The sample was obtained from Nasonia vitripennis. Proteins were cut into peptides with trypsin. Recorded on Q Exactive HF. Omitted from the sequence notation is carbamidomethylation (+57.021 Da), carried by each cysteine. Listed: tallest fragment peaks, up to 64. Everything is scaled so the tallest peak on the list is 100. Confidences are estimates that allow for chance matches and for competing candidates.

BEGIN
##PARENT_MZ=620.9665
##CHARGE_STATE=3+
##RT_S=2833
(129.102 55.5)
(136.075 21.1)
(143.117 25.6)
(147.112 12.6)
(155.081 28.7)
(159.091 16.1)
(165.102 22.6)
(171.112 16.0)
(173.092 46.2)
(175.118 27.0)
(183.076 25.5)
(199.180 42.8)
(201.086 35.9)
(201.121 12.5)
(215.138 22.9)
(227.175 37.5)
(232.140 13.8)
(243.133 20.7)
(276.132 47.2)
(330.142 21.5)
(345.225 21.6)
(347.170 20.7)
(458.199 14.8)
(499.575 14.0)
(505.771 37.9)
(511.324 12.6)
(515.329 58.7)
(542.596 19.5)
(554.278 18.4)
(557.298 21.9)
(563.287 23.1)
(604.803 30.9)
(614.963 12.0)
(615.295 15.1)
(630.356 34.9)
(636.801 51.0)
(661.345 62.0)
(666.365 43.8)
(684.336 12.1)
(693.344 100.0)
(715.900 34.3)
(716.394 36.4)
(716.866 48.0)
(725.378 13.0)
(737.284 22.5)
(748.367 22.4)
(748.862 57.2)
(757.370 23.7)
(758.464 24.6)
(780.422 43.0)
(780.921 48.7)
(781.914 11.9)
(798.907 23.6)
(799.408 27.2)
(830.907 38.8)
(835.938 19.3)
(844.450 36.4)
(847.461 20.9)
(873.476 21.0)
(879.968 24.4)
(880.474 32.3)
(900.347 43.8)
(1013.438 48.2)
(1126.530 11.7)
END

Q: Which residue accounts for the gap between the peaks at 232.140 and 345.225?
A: The gap equals 113.085 and corresponds to leucine or isoleucine (L/I), which has a residue mass of 113.084.

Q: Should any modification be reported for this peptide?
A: Yes. Modification(s): oxidation on M6.

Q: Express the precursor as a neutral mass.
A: 1859.878 Da, which is the difference m/z − 1.00728 multiplied by 3.

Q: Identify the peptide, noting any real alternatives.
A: EAFQLM(ox)DHDKDGILGR (very strong)

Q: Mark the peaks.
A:
693.344,y12++
661.345,y12-CH4SO++
515.329,y5+
748.862,y13-NH3++
636.801,y11++
173.092,a2+
830.907,y14++
505.771,y9++
201.086,b2+
630.356,y6+
604.803,y11-CH4SO++
799.408,y14-CH4SO++ iso1
175.118,y1+
183.076,b2-H2O+
757.370,y13++
798.907,y14-CH4SO++
563.287,y10++
748.367,y13-H2O++
345.225,y3+
330.142,b3-H2O+
873.476,y8+
347.170,int(AFQ)
554.278,y10-H2O++
615.295,p-NH3+++
458.199,b4-H2O+
232.140,y2+
725.378,y13-CH4SO++
684.336,y12-H2O++
614.963,p-H2O+++

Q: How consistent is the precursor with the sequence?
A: We calculate m/z 620.9685, so the error is -3.2 ppm.

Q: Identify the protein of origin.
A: EF-hand domain-containing protein (100115182, K7IPE2), residues 80 to 95.

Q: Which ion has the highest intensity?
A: The peak at m/z 693.344 is y12++: the last 12 residues (LMDHDKDGILGR), charge 2+.